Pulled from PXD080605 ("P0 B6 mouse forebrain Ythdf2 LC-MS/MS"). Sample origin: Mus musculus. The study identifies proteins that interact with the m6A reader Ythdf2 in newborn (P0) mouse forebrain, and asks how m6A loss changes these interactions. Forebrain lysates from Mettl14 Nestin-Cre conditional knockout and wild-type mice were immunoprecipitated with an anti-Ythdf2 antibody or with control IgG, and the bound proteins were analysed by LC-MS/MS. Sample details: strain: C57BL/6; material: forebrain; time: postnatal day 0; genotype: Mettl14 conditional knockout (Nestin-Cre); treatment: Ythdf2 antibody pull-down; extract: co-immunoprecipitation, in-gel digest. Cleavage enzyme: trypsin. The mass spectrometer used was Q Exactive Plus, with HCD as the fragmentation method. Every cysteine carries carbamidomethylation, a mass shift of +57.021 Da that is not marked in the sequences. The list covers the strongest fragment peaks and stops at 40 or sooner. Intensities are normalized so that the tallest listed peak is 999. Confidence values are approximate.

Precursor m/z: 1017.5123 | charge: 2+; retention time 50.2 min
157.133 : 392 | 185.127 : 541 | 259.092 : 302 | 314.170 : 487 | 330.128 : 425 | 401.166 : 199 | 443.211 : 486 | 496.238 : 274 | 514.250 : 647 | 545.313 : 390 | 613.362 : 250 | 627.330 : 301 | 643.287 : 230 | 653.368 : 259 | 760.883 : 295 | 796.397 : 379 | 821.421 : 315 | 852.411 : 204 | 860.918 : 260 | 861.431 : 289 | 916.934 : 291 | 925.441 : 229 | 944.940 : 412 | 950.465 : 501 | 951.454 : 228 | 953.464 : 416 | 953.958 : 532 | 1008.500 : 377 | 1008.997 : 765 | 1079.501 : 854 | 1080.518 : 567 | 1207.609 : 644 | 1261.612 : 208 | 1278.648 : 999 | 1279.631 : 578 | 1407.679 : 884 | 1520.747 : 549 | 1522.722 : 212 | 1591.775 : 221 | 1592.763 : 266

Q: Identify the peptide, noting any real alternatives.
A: ALEEALEAKEEFERQNK (99%)

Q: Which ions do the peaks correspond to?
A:
- a2, 157.13
- b2, 185.13
- internal EE, 259.09
- b3, 314.17
- internal EEA, 330.13
- b4, 443.21
- b5-H2O, 496.24
- b5, 514.25
- y4, 545.31
- b6, 627.33
- y12 2+, 760.88
- y13 2+, 796.40
- y6, 821.42
- y14-NH3 2+, 852.41
- y14 2+, 860.92
- y15-NH3 2+, 916.93
- y15 2+, 925.44
- y7, 950.47
- parent-H2O 2+, 1008.50
- parent-NH3 2+, 1009.00
- y8, 1079.50
- y9, 1207.61
- y10-NH3, 1261.61
- y10, 1278.65
- y11, 1407.68
- y12, 1520.75
- y13, 1591.78